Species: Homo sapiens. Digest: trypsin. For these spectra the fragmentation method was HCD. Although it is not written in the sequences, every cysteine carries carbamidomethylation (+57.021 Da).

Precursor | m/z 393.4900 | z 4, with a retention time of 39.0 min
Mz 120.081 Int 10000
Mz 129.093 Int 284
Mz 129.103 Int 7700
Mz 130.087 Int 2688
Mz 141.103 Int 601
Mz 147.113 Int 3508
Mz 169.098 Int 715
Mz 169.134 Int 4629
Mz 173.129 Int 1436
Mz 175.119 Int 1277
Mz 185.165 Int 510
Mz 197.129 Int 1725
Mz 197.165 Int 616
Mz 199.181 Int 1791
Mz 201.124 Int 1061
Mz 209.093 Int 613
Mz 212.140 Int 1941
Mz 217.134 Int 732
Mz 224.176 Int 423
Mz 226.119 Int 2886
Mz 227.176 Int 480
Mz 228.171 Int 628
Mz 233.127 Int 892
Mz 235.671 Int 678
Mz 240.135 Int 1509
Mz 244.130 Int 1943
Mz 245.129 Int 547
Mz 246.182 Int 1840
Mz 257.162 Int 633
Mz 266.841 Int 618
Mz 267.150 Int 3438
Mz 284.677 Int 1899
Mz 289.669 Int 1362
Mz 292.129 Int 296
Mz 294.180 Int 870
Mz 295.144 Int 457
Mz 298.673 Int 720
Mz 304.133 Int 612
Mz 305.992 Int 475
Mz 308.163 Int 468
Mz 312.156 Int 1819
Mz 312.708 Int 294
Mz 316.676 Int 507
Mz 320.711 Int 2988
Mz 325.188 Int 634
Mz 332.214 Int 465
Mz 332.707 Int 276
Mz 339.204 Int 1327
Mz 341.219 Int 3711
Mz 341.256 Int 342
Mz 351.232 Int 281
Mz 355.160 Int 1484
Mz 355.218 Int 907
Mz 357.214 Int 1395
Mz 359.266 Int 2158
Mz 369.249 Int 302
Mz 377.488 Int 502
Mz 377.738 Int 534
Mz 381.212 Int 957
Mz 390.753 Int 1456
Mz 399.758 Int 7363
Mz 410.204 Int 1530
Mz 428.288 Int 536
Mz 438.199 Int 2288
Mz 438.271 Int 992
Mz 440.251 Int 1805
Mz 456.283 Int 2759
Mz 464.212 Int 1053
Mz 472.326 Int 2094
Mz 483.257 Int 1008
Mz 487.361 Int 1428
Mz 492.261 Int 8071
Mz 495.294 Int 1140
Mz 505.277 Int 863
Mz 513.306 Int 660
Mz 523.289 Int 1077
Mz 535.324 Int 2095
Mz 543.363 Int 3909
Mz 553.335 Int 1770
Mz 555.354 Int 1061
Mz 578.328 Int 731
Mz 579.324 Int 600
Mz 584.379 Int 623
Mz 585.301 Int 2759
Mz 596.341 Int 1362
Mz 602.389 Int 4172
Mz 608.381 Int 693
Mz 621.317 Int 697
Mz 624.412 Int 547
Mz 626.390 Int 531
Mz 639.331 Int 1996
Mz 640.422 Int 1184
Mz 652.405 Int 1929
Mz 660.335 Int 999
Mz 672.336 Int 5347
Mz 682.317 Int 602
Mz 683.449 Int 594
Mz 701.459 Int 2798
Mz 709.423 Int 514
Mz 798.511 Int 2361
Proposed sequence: M(+15.99)GVDKIIPVDKLVK
Confidence: 90%
Formula: C71H127N17O20S; Calculated mass: 1569.9164 Da; Precursor mass error: +9.2 ppm; Intensity explained: 38%; Backbone bonds with an ion: 9 of 13; From protein: Microtubule-associated protein RP/EB family member 1 (MAPRE1, Q15691); Protein's organism: Homo sapiens; Neutral mass: 1569.931 Da; Order not fixed by the main ion series: M1-V3, D4-I6
Annotated peaks:
y1-H2O	129.103
y1-NH3	130.087
y1	147.113
y2-H2O	228.171
y4-NH3²⁺	235.671
b3-CH4SO	240.135
y2	246.182
y7³⁺	266.841
b3	304.133
internal-PVD	312.156
y3-H2O	341.256
y6²⁺	351.232
b4-CH4SO	355.160
internal-DKI	357.214
y3	359.266
precursor-CH4SO⁴⁺	377.488
precursor-CH4SO⁴⁺ isotope	377.738
y7-H2O²⁺	390.753
y7²⁺	399.758
internal-PVDK	440.251
internal-VDKI	456.283
b5-CH4SO	483.257
y4	487.361
internal-PVDKL	553.335
y5-H2O	584.379
b6-CH4SO	596.341
y5	602.389
internal-PVDKLV	652.405
b6	660.335
y6-H2O	683.449
y6	701.459
b7-CH4SO	709.423
y7	798.511